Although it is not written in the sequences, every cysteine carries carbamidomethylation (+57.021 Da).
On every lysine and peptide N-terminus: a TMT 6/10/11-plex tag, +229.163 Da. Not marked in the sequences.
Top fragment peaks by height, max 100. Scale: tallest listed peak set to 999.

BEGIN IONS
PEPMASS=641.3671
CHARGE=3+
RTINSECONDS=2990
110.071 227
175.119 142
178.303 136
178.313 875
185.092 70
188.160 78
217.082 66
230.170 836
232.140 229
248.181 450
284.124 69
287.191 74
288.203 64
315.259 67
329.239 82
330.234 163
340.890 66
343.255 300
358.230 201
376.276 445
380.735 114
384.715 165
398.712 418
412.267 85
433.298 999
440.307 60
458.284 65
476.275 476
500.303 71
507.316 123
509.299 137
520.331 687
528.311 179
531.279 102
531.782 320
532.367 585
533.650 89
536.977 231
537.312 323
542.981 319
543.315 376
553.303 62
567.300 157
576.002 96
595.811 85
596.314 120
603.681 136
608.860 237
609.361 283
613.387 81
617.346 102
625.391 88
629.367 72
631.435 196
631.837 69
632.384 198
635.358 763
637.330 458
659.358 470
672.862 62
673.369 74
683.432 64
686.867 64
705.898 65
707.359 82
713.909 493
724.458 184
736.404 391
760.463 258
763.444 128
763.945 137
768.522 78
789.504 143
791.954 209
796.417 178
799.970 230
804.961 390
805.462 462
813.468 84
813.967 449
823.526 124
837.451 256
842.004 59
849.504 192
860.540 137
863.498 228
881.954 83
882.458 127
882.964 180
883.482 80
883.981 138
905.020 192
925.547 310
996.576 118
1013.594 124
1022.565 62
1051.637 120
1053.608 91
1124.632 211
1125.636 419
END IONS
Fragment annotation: 376.276 -> y1 +K, 433.298 -> y2 +G, 532.367 -> y3 +V, 631.435 -> y4 +V, 789.504 -> y6 +GT, 860.540 -> y7 +A, 1013.594 -> y8 +H(ox), 343.255 -> b1 +L, 659.358 -> b5, 796.417 -> b6 +H, 398.712 -> b6^2, 531.782 -> b8^2 +IH(ox), 567.300 -> b9^2 +A, 595.811 -> b10^2 +G, 358.230 -> y5-NH3^2, 996.576 -> y8-NH3, 637.330 -> b11-H2O^2, 686.867 -> b12-H2O^2, 736.404 -> b13-H2O^2, 315.259 -> a1, 110.071 -> H immonium, 230.170 -> tag ion, 596.314 -> b10^2 isotope
Top hit: LSGGDHIH(ox)AGTVVGK (90%)
Mods: oxidation on H8
Calculated monoisotopic mass: 1921.0787 Da
Backbone bonds with an ion: 11 of 14
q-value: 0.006
From protein: Ribulose bisphosphate carboxylase large chain (rbcL, O03042)
Order not fixed by the main ion series: S2-D5

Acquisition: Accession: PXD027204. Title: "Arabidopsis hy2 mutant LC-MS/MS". The sample comes from Arabidopsis thaliana. The protease used was trypsin. Run on Orbitrap Fusion Lumos, fragmented with HCD.